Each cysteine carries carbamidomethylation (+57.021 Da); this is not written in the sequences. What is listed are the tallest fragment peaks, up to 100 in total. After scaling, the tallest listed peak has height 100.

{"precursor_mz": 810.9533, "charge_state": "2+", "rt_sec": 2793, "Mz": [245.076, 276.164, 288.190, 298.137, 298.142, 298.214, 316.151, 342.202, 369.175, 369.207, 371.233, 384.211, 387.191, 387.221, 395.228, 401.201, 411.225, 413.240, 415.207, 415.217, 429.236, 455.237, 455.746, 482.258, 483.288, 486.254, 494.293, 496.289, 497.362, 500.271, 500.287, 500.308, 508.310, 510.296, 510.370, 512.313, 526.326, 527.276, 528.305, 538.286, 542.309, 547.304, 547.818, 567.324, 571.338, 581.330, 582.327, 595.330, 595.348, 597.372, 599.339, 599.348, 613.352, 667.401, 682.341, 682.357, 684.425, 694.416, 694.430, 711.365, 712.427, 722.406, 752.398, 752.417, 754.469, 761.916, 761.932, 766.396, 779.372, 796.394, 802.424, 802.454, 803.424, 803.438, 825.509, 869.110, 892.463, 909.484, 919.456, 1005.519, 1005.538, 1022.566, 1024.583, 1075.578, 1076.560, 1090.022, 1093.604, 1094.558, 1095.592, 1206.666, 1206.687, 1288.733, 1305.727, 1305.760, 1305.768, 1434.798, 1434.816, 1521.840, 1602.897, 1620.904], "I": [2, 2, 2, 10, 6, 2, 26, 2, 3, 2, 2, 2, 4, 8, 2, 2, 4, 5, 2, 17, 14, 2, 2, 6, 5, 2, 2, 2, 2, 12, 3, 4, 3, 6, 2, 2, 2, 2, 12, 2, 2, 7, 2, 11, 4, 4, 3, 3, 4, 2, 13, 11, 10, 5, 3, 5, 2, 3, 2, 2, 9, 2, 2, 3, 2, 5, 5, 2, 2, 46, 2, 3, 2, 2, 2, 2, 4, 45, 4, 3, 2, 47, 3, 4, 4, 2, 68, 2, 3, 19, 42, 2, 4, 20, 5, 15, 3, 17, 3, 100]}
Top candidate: VSEVLALLNDYKTR
Probability: 99%
Modified residues: none
Bond coverage: 11 of 13
Fragment ions:
276.164 → y(2)
298.142 → b(3)-H2O
298.214 → int LAL
316.151 → b(3)
342.202 → int EVL
413.240 → int EVLA
415.217 → b(4)
429.236 → int SEVL
455.237 → y(7)^2
500.308 → a(5)
510.296 → b(5)-H2O
528.305 → b(5)
547.304 → y(9)^2
567.324 → y(4)
581.330 → b(6)-H2O
595.330 → y(10)-NH3^2
599.339 → b(6)
682.357 → y(5)
694.416 → b(7)-H2O
712.427 → b(7)
752.417 → y(13)-H2O^2
779.372 → y(6)-NH3
796.394 → y(6)
825.509 → b(8)
892.463 → y(7)-NH3
909.484 → y(7)
1005.538 → y(8)-NH3
1022.566 → y(8)
1075.578 → y(9)-H2O
1076.560 → y(9)-NH3
1093.604 → y(9)
1206.687 → y(10)
1288.733 → y(11)-NH3
1305.760 → y(11)
1434.798 → y(12)
1521.840 → y(13)
1620.904 → precursor

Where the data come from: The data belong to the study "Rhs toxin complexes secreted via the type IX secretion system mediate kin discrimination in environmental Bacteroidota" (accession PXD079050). Derived from Chryseobacterium nematophagum. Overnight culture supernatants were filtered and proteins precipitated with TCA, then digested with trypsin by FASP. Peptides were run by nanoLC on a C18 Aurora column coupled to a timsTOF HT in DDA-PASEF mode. Conditions of this sample: material: culture supernatant (secreted proteins); time: overnight culture; extract: TCA precipitation. The digest was prepared with trypsin. For these measurements the instrument was timsTOF HT.